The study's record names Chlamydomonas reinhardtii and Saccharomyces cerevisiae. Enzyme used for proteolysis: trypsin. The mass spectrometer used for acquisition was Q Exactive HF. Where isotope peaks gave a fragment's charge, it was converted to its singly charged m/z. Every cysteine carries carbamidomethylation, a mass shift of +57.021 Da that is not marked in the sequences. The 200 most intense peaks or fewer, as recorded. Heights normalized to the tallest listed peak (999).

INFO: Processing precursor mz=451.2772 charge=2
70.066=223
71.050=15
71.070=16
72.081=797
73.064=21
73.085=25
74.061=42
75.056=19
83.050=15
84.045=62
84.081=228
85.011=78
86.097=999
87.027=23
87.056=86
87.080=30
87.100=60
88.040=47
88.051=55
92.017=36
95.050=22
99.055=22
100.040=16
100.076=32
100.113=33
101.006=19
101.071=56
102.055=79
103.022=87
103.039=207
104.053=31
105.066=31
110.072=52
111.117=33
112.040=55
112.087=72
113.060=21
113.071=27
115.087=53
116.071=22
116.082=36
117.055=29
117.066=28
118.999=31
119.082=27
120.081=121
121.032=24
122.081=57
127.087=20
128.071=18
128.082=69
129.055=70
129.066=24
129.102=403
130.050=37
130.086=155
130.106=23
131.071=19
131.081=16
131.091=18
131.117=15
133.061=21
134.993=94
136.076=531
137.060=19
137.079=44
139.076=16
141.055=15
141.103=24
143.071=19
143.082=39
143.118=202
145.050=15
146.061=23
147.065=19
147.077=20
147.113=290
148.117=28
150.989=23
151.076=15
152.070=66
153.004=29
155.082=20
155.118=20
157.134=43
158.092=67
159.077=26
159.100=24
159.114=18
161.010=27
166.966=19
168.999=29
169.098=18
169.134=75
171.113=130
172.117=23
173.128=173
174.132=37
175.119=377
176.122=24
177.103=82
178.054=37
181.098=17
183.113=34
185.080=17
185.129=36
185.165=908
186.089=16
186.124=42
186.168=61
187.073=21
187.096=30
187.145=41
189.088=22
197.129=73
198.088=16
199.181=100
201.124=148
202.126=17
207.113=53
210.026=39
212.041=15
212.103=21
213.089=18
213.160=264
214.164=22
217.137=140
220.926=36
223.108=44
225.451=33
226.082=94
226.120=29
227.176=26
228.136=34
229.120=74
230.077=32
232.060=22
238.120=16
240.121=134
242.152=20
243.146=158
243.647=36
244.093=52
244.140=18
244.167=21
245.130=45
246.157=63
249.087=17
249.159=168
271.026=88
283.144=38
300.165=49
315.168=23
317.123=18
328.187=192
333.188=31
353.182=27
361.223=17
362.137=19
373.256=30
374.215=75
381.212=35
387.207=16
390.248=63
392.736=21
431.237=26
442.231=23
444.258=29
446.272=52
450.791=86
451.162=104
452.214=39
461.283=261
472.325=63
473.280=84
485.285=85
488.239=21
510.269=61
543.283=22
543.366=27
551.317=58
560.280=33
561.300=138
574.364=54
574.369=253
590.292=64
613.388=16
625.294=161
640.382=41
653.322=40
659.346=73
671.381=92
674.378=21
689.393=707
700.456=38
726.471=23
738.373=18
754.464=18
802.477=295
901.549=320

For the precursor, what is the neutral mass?
First m/z − 1.00728, then × 2: 900.540 Da.

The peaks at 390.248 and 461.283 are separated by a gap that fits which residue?
It works out to 71.035, which fits alanine (A) (residue mass 71.037).

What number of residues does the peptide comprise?
A total of 8 residues.

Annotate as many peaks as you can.
147.11  y1 +K
390.25  y3 +SR
461.28  y4 +A
574.37  y5 +L
689.39  y6 +D
802.48  y7 +L
213.16  b2 +VL
328.19  b3 +D
129.10  y1-H2O
130.09  y1-NH3
444.26  y4-NH3
671.38  y6-H2O
392.74  y7-H2O 2+
185.17  a2
901.55  p
131.08  internal-AS-CO
157.13  internal-LA-CO
159.08  internal-AS
185.13  internal-LA
201.12  internal-LD-CO
229.12  internal-LD
244.14  internal-SR
72.08  imm(V)
84.08  imm(K-NH3)
86.10  imm(L/I)
88.04  imm(D)
112.09  imm(R-NH3)
73.09  imm(V) M+1
130.11  y1-H2O M+1
148.12  y1 M+1
186.17  a2 M+1
202.13  internal-LD-CO M+1
214.16  b2 M+1

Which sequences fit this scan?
{"VLDLASRK": "98%"}

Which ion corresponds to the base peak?
The peak at m/z 86.097 is assigned to imm(L/I), which represents the immonium ion of leucine or isoleucine.

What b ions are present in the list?
b2 and b3.

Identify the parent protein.
ATP-dependent RNA helicase DHH1 (DHH1, P39517, Saccharomyces cerevisiae), residues 175 to 182.